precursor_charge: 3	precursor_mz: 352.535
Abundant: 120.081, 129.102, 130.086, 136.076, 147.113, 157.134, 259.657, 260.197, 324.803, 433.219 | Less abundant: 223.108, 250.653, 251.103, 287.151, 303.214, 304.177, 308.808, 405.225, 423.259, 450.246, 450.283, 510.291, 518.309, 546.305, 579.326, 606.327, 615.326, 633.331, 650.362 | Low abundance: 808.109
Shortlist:
- FREISYLK (confidence 99%)
Modified residues: none
Monoisotopic mass: 1054.5811 Da
Bond coverage: 6 of 7
Specificity: one end was not made by the enzyme
Order not fixed by the main ion series: F1-R2
Ions assigned:
120.081 → imm F
129.102 → y1-H2O+
147.113 → y1+
130.086 → y1-NH3+
260.197 → y2+
136.076 → imm Y
433.219 → b3+
405.225 → a3+
510.291 → y4+
287.151 → b2-NH3+
251.103 → int SY
223.108 → int SY-CO
304.177 → b2+
518.309 → a4+
423.259 → y3+
546.305 → b4+
633.331 → b5+
615.326 → b5-H2O+

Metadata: Sample source (organism): Homo sapiens. Experimental condition: strain: MDA-MB-231; material: cell lysate; extract: RNA pull-down with biotinylated antisense probe, on-bead tryptic digest. The proteins were cleaved with trypsin. Fragmentation by HCD; spectra measured on Orbitrap Exploris 480.